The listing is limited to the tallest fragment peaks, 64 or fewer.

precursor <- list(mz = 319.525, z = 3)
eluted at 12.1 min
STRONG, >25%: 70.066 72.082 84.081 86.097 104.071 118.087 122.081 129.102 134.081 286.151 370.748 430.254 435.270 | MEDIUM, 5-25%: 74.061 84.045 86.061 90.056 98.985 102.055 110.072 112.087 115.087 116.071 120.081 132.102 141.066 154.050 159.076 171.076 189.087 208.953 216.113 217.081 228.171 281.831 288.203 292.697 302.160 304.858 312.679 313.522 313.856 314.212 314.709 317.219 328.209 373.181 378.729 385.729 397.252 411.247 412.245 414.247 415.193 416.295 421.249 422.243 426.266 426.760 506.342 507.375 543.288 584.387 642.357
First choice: SERPAKRL (99%)
Modified residues: none | Explained intensity: 38% | Protein match: Mesoderm induction early response protein 3 (MIER3, Q7Z3K6) | Position in protein: 475-482 | Taxon: Homo sapiens
Fragment annotation:
y7++	435.270
Imm-L/I	86.097
Imm-K-NH3	84.081
y6++	370.748
Imm-P	70.066
a2	189.087
Imm-E	102.055
Imm-E-H2O	84.045
y7-NH3++	426.760
y3	416.295
y7-H2O++	426.266
parent-H2O+++	313.522
y5	584.387
Imm-R-NH3	112.087
y1	132.102
b3	373.181
b2	217.081
y5++	292.697
y2	288.203
Likely also present: REEKVKAV (3+), giving y1 118.087, b2 286.151, y3 317.219, b3 415.193, b4 543.288, b5 642.357

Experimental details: Organism of origin: Homo sapiens. The sample: strain: HMy2.C1R transfected with HLA-B*40:02; material: B lymphoblastoid cells; extract: HLA class I-bound peptides (W6/32 immunoaffinity, acid elution). Take into account that no protease digestion was applied to these peptides. Mass spectrometer: Q Exactive. Fragmentation method: HCD.